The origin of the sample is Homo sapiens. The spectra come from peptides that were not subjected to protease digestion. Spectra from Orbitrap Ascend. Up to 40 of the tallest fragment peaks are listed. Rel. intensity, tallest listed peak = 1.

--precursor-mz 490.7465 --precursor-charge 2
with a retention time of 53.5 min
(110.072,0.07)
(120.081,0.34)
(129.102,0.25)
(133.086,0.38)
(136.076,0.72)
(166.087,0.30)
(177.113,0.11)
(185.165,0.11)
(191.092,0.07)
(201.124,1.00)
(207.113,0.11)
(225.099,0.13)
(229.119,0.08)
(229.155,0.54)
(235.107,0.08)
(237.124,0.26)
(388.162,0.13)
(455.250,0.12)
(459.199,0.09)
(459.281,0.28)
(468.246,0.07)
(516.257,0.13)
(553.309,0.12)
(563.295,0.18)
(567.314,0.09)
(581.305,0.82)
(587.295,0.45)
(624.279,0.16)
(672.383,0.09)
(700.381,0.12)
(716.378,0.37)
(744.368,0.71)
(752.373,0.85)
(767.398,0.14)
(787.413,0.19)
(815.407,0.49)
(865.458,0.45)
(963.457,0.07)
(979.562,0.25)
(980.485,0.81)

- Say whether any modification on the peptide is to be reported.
  No, none.

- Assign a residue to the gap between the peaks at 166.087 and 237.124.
  Gap: 71.037 | Match: alanine (A) | Residue mass: 71.037

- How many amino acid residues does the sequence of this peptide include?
  It contains 8 residues.

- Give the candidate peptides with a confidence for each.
  DIKSHYAF
Reliability: 99%

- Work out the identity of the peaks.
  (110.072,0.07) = immonium H
(120.081,0.34) = immonium F
(129.102,0.25) = ?
(133.086,0.38) = ?
(136.076,0.72) = immonium Y
(166.087,0.30) = y1
(177.113,0.11) = ?
(185.165,0.11) = ?
(191.092,0.07) = ?
(201.124,1.00) = a2
(207.113,0.11) = internal YA-CO
(225.099,0.13) = internal SH
(229.119,0.08) = b2
(229.155,0.54) = ?
(235.107,0.08) = internal YA
(237.124,0.26) = y2
(388.162,0.13) = internal SHY
(455.250,0.12) = ?
(459.199,0.09) = internal SHYA
(459.281,0.28) = ?
(468.246,0.07) = ?
(516.257,0.13) = internal KSHY
(553.309,0.12) = a5
(563.295,0.18) = b5-H2O
(567.314,0.09) = ?
(581.305,0.82) = b5
(587.295,0.45) = ?
(624.279,0.16) = y5
(672.383,0.09) = ?
(700.381,0.12) = ?
(716.378,0.37) = a6
(744.368,0.71) = b6
(752.373,0.85) = y6
(767.398,0.14) = ?
(787.413,0.19) = a7
(815.407,0.49) = b7
(865.458,0.45) = y7
(963.457,0.07) = ?
(979.562,0.25) = ?
(980.485,0.81) = precursor